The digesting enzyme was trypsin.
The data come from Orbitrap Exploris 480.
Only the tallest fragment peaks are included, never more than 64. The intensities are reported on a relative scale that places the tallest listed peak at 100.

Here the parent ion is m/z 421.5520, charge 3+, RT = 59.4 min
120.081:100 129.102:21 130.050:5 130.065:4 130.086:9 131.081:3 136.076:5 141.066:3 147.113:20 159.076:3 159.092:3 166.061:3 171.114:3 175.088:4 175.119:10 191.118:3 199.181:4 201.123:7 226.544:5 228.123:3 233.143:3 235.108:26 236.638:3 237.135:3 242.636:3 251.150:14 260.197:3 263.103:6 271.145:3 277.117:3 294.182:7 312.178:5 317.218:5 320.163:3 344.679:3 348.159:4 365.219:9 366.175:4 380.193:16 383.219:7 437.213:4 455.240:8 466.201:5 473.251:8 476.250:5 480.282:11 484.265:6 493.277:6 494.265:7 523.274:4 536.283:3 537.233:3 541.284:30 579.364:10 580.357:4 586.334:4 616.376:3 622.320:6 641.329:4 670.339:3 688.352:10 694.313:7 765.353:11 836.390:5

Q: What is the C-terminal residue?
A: Lysine, i.e. K.

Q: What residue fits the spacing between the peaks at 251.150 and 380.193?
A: The residue matching the gap of 129.043 is glutamate (E), residue mass 129.043.

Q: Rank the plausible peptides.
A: LHELEFEAFK
Match confidence: 0.99

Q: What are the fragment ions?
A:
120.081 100 imm(F)
129.102 21 y1-H2O
130.050 5 ?
130.065 4 ?
130.086 9 y1-NH3
131.081 3 ?
136.076 5 ?
141.066 3 ?
147.113 20 y1
159.076 3 ?
159.092 3 ?
166.061 3 ?
171.114 3 ?
175.088 4 ?
175.119 10 ?
191.118 3 ?
199.181 4 ?
201.123 7 ?
226.544 5 ?
228.123 3 ?
233.143 3 b2-H2O
235.108 26 ?
236.638 3 ?
237.135 3 ?
242.636 3 ?
251.150 14 b2
260.197 3 ?
263.103 6 ?
271.145 3 ?
277.117 3 int(EF)
294.182 7 y2
312.178 5 ?
317.218 5 ?
320.163 3 ?
344.679 3 ?
348.159 4 ?
365.219 9 y3
366.175 4 ?
380.193 16 b3
383.219 7 ?
437.213 4 ?
455.240 8 ?
466.201 5 ?
473.251 8 ?
476.250 5 y4-H2O
480.282 11 ?
484.265 6 ?
493.277 6 b4
494.265 7 y4
523.274 4 ?
536.283 3 ?
537.233 3 ?
541.284 30 ?
579.364 10 ?
580.357 4 ?
586.334 4 ?
616.376 3 ?
622.320 6 b5
641.329 4 y5
670.339 3 ?
688.352 10 ?
694.313 7 ?
765.353 11 ?
836.390 5 ?

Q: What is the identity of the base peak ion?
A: The peak at m/z 120.081 is the ion imm(F), which here means the immonium ion of phenylalanine.

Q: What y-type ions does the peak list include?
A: y1, y2, y3, y4 and y5.